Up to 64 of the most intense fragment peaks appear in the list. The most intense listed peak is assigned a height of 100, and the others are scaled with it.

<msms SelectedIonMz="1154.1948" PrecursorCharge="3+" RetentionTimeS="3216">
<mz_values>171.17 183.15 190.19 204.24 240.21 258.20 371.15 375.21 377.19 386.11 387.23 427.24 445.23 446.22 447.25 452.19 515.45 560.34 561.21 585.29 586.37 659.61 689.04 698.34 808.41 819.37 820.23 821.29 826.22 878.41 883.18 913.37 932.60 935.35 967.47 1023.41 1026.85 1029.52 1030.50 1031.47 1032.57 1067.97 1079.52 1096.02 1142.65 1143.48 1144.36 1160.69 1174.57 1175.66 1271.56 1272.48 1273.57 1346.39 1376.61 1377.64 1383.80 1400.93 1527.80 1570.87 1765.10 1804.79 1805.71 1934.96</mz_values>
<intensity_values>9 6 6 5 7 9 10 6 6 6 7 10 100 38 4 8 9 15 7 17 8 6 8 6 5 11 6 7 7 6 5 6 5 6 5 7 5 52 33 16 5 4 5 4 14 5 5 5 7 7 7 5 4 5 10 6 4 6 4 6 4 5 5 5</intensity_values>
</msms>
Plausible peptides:
- VASFC(+57.02)TLTDMQHGQDLEGAQELPLC(+57.02)VDPGSGK, 0.90
Modified residues: carbamidomethylation on C5 and carbamidomethylation on C25 | Formula: C145H230N40O52S3 | Theoretical neutral mass: 3459.5745 Da | Share of listed intensity explained: 58% | Organism: Homo sapiens | Measured neutral mass: 3459.563 Da
What each peak is: 171.17 (b2); 204.24 (y2); 240.21 (b3-18); 258.20 (b3); 387.23 (b4-18); 427.24 (y5-18); 445.23 (y5); 446.22 (y5+i); 515.45 (y10^2); 560.34 (y6); 561.21 (y6+i); 819.37 (y8); 820.23 (y8+i); 1029.52 (y10); 1030.50 (y10+i); 1142.65 (y11); 1143.48 (y11+i); 1271.56 (y12); 1272.48 (y12+i); 1527.80 (y15); 1804.79 (b16); 1805.71 (b16+i)

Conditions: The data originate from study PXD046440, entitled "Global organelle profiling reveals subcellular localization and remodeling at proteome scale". Species in the dataset: Homo sapiens and Human coronavirus OC43. Cleavage enzyme: trypsin. Mass spectrometer Orbitrap Fusion Lumos, fragmentation HCD. MS2 resolution: low (0.5 m/z tolerance).